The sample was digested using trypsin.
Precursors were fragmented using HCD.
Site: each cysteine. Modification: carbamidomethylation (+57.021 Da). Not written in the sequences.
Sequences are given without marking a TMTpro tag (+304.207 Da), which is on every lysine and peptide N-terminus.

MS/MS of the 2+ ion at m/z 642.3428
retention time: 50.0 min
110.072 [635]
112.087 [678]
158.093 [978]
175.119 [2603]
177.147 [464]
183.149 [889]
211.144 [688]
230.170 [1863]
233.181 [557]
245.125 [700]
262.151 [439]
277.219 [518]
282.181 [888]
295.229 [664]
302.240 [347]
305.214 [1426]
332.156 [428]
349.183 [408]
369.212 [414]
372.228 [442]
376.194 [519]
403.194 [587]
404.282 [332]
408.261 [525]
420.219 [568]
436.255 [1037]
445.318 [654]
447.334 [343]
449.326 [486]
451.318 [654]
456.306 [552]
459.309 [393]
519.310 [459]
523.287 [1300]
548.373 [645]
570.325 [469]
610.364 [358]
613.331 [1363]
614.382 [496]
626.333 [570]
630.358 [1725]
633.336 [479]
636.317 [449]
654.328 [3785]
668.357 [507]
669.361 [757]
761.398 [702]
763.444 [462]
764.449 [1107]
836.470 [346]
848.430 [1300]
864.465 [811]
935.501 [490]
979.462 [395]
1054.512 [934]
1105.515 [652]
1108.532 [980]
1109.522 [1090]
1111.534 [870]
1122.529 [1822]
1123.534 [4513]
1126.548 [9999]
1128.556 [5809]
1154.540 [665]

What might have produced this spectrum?
MSMPIASSR
Chance of being right: 0.99
Could also be: none

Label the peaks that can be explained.
175.119  y1 +R
262.151  y2 +S
349.183  y3 +S
420.219  y4 +A
630.358  y6 +PI
761.398  y7 +M
848.430  y8 +S
436.255  b1 +M
523.287  b2 +S
654.328  b3 +M
864.465  b5 +PI
935.501  b6 +A
158.093  y1-NH3
245.125  y2-NH3
332.156  y3-NH3
403.194  y4-NH3
613.331  y6-NH3
636.317  b3-H2O
408.261  a1
626.333  a3
836.470  a5
633.336  prec-H2O^2
282.181  internal PIA
369.212  internal PIAS
112.087  imm. R-NH3
305.214  tag ion

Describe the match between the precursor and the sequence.
Calculated m/z 642.3422 implies an error of +1.0 ppm.

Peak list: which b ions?
b1, b2, b3, b5 and b6.